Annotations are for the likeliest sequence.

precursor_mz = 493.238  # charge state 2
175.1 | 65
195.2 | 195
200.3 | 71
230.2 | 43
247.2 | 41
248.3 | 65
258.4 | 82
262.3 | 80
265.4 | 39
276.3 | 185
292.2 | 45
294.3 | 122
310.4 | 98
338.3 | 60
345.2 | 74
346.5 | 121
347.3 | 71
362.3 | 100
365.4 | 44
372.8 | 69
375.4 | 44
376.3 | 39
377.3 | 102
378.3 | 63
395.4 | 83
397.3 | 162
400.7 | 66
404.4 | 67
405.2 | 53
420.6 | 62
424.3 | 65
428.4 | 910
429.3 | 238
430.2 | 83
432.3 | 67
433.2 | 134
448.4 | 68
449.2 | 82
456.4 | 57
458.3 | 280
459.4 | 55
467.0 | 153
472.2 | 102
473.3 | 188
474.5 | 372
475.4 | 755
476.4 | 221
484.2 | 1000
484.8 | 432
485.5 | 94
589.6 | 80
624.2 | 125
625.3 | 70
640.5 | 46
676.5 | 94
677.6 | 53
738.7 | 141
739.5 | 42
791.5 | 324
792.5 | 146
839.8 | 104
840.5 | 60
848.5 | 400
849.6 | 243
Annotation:
m/z 248.3: y2 +TK
m/z 362.3: y3 +N
m/z 589.6: y5 +VQ
m/z 676.5: y6 +S
m/z 791.5: y7 +D
m/z 848.5: y8 +G
m/z 195.2: b2 +HG
m/z 310.4: b3 +D
m/z 397.3: b4 +S
m/z 624.2: b6 +VQ
m/z 230.2: y2-18
m/z 345.2: y3-17
m/z 473.3: y4-17
m/z 292.2: b3-18
m/z 484.2: p-18^2+
m/z 677.6: y6 13C
m/z 792.5: y7 13C
m/z 849.6: y8 13C
Proposed peptides:
1) HGDSVQNTK, 0.99
Monoisotopic mass: 984.4625 Da | Backbone bonds with an ion: 6 of 8 | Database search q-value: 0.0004 | Observed mass: 984.461 Da | Order not shown by the fragments: V5-Q6, T8-K9

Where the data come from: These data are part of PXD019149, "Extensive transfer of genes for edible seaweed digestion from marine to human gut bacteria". Derived from Bacteroides thetaiotaomicron. Recorded for this sample: strain: 3731. Proteolysis was carried out with trypsin. MS instrument: LTQ Orbitrap Classic | fragmentation: CID. Fragment masses are of low resolution, good to about 0.5 m/z.